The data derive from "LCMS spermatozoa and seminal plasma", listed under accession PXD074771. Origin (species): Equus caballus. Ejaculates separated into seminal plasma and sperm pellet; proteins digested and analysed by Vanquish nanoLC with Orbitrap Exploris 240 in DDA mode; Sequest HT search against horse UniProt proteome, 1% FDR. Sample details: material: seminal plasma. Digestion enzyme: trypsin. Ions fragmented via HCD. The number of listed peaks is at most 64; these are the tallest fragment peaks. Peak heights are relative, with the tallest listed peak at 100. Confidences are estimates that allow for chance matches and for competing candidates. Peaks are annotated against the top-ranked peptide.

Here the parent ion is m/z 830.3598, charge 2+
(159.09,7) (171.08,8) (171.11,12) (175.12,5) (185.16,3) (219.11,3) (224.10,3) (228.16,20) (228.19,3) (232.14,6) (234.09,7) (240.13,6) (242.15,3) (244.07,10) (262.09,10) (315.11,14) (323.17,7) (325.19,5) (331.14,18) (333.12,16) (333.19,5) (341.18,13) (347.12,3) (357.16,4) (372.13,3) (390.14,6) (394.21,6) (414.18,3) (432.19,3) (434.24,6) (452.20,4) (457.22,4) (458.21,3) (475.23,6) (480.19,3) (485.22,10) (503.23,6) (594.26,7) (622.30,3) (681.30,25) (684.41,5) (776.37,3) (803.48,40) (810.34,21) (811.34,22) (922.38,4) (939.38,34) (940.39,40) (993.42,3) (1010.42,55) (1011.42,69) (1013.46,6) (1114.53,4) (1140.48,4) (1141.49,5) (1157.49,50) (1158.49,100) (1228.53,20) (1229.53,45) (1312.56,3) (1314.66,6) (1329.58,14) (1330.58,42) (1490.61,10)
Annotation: {"b2": 171.11, "y1": 175.12, "y2": 232.14, "internal C[+57.0215]TA-H2O": 315.11, "b3": 331.14, "internal C[+57.0215]TA": 333.12, "y3": 333.19, "b4-H2O": 414.18, "b4": 432.19, "y4": 434.24, "a5": 475.23, "internal C[+57.0215]TAF": 480.19, "b5-H2O": 485.22, "b5": 503.23, "y5": 594.26, "y6": 681.30, "y7": 810.34, "y7 M+1": 811.34, "y8": 939.38, "y8 M+1": 940.39, "y9": 1010.42, "y9 M+1": 1011.42, "y10": 1157.49, "y11": 1228.53, "y12-NH3": 1312.56, "y12": 1329.58}
Shortlist:
- GIC[+57.0215]TAFAEESC[+57.0215]TTGR	99%
Modified residues: carbamidomethylation on C3 and carbamidomethylation on C11
Error: +1.3 ppm
Share of listed intensity explained: 53%
Bonds covered: 13 of 14